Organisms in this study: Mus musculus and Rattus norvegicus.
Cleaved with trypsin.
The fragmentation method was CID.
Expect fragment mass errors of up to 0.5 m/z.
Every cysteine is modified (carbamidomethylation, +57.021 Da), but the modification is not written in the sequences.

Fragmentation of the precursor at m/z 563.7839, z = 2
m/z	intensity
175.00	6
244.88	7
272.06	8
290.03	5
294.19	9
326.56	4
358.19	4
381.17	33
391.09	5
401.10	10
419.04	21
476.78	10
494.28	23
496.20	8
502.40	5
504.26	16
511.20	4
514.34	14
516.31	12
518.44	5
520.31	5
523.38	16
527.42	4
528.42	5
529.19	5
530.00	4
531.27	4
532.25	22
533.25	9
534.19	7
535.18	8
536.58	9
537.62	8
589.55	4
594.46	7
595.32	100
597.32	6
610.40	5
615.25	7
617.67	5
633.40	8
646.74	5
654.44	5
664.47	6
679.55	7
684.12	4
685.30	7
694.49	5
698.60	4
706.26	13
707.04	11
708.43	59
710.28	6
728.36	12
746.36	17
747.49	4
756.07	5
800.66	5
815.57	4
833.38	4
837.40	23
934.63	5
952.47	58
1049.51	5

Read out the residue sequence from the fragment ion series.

The neutral mass of the precursor (m/z 563.7839, 2+) is 1125.553 Da.

The y-ion series, read from the C-terminus, with a start of 19.018 (water plus a proton):
y2 294.19: +275.17 = maybe C(+57.02) + D, or F + K/Q, or K/Q + M(+15.99); order not shown
y3 381.17: +86.98 = S
y4 494.28: +113.11 = L/I
y5 595.32: +101.04 = T
y6 708.43: +113.11 = L/I
y7 837.40: +128.97 = E
y8 952.47: +115.07 = D
Whole peptide (MH+) minus the last y ion: 174.09 = a mass that would fit S + S

b series, N-terminal end first, starting from the mass of a proton (1.007):
b2 175.00: +173.99 = a mass that would fit S + S
b3 290.03: +115.03 = D
b4 419.04: +129.01 = E
b5 532.25: +113.21 = L/I
b6 633.40: +101.15 = T
b7 746.36: +112.96 = L/I
b8 833.38: +87.02 = S
Step from the final b ion to the whole peptide (MH+ - H2O): 275.17 = maybe C(+57.02) + D, or F + K/Q, or K/Q + M(+15.99); order not shown

Result: [173.99 Da]DELTLS[275.17 Da], incomplete where a mass is shown. L stands for leucine or isoleucine, which have the same mass.

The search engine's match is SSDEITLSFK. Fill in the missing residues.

173.99 = SS (calculated 174.064)
275.17 = FK (calculated 275.163)
The peptide's calculated mass is 1125.555 Da.

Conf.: confident, 99%
Fragment matches: {"175.00": "b2", "272.06": "b3-H2O", "290.03": "b3", "294.19": "y2", "381.17": "y3", "391.09": "a4", "401.10": "b4-H2O", "419.04": "b4", "476.78": "y8^2", "494.28": "y4", "514.34": "b5-H2O", "520.31": "y9^2", "532.25": "b5", "533.25": "b5+i", "595.32": "y5", "615.25": "b6-H2O", "633.40": "b6", "708.43": "y6", "728.36": "b7-H2O", "746.36": "b7", "747.49": "b7+i", "833.38": "b8", "837.40": "y7", "952.47": "y8"}